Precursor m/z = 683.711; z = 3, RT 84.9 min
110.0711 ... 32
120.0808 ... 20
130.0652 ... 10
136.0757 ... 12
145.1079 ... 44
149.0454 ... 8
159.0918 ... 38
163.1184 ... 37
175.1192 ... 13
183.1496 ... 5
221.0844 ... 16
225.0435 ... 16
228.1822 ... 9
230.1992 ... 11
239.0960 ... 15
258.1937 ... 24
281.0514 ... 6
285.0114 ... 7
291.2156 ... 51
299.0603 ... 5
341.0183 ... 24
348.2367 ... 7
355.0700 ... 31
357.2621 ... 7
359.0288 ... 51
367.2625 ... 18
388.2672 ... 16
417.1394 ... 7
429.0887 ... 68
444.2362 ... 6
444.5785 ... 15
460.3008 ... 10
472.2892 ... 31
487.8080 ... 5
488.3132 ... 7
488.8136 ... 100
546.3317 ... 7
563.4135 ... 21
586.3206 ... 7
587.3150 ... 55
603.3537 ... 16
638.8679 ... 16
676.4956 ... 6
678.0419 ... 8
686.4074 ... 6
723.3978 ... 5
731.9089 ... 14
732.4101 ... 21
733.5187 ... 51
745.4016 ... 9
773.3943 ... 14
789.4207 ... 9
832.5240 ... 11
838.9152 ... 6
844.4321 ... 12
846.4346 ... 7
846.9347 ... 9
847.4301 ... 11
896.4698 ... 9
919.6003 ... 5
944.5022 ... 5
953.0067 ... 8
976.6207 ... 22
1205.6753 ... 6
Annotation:
291.2156 → y1
563.4135 → y2
676.4956 → y3
733.5187 → y4
367.2625 → y4 2+
919.6003 → y5
460.3008 → y5 2+
976.6207 → y6
488.8136 → y6 2+
546.3317 → y7 2+
603.3537 → y8 2+
638.8679 → y9 2+
731.9089 → y10 2+
789.4207 → y11 2+
846.9347 → y12 2+
896.4698 → y13 2+
258.1937 → b1
357.2621 → b2
472.2892 → b3
587.3150 → b4
773.3943 → b5
844.4321 → b6
723.3978 → y10-NH3 2+
230.1992 → a1
745.4016 → a5
417.1394 → int DDW
159.0918 → imm W
145.1079 → whole tag
732.4101 → y10 2+ 13C
847.4301 → y12 2+ 13C
First choice: [+144.1021]-IVDDWANDGWGLK[+144.1021]K[+144.1021]
Reliability: confident, 99%
Runners-up: none close
Chemical formula: C86[13C]9H145N22[15N]3O25
Theoretical neutral mass: 2048.1056 Da
Protein match: Calnexin (CANX, P27824)
Protein positions: 446-459
Observed mass: 2048.111 Da
Residues whose order the peaks leave open: none

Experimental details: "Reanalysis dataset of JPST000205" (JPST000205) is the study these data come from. Sample from Homo sapiens. For digestion, trypsin was used. The measurements were made on LTQ Orbitrap Velos.